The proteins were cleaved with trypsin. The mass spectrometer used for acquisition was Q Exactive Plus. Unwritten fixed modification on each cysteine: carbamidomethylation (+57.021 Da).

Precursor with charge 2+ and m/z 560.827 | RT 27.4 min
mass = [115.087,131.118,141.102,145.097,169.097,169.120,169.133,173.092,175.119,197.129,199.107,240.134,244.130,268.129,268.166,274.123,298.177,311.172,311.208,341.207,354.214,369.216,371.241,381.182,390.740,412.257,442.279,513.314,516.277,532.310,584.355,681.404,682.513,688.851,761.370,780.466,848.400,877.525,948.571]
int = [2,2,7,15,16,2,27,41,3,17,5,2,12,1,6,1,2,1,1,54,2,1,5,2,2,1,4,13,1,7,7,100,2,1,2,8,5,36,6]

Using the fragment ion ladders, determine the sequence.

Given a precursor m/z of 560.827 and a charge of 2+, the neutral mass equals 1119.639 Da.

y series, reading in from the C-terminus, initial value water plus a proton (19.018):
y1 175.119: +156.101 = R
y3 371.241: +196.122 = a gap that may be P + V (this step gives no order)
y4 442.279: +71.038 = A
y5 513.314: +71.035 = A
y6 584.355: +71.041 = A
y7 681.404: +97.049 = P
y8 780.466: +99.062 = V
y9 877.525: +97.059 = P
y10 948.571: +71.046 = A
Final y -> MH+: 172.08 = a gap that may be A + T (this step gives no order)

For the b series, read from the N-terminus and start from a proton (1.007):
b2 173.092: +172.085 = a gap that may be A + T (this step gives no order)
b3 244.130: +71.038 = A

So far the sequence reads <gap 172.085>APVPAAA<gap 196.122>R, with masses in place of the unread parts.

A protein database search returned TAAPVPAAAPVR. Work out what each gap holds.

TA weighs 172.085, for the gap of 172.085.
PV weighs 196.121, for the gap of 196.122.
Whole peptide: calculated 1119.640 Da, measured 1119.639.

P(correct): 99%
Ion assignments: int(AP-CO) (141.10), a2 (145.10), int(AP) (169.10), int(PV-CO) (169.13), b2 (173.09), y1 (175.12), int(PV) (197.13), int(AAP) (240.13), b3 (244.13), int(APV) (268.17), int(PAAA) (311.17), y7++ (341.21), y3-NH3 (354.21), y3 (371.24), y8++ (390.74), y4 (442.28), y5 (513.31), y6 (584.36), y7 (681.40), y8 (780.47), y9 (877.53), y10 (948.57)